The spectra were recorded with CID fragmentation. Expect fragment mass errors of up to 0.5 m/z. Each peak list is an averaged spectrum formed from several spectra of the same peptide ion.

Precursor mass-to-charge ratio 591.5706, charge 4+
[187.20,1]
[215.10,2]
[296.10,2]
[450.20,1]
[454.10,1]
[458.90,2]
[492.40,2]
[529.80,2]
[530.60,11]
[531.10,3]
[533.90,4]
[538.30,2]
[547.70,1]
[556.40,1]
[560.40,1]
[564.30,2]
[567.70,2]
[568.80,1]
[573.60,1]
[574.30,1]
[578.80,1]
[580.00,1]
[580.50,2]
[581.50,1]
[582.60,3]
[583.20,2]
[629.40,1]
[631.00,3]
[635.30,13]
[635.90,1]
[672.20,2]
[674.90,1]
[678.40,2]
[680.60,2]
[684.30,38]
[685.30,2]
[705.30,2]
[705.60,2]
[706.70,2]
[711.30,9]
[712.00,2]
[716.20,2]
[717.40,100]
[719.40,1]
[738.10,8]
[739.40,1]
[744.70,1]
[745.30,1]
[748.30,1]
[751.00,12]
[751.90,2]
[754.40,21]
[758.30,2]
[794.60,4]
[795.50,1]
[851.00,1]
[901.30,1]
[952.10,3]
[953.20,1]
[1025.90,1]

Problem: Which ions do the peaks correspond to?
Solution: 631.00 y10(2+) | 680.60 y11(2+) | 738.10 y12(2+) | 794.60 y13(2+) | 952.10 y16(2+) | 684.30 y17(3+) | 717.40 y18(3+) | 751.00 y19(3+) | 215.10 b2 | 711.30 y18-H2O(3+) | 758.30 b7-H2O | 635.30 y16(3+) or a6

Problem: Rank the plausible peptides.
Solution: LTVFTTLIDVTKDQFESHLR
Estimated confidence: confident
Alternatives: none found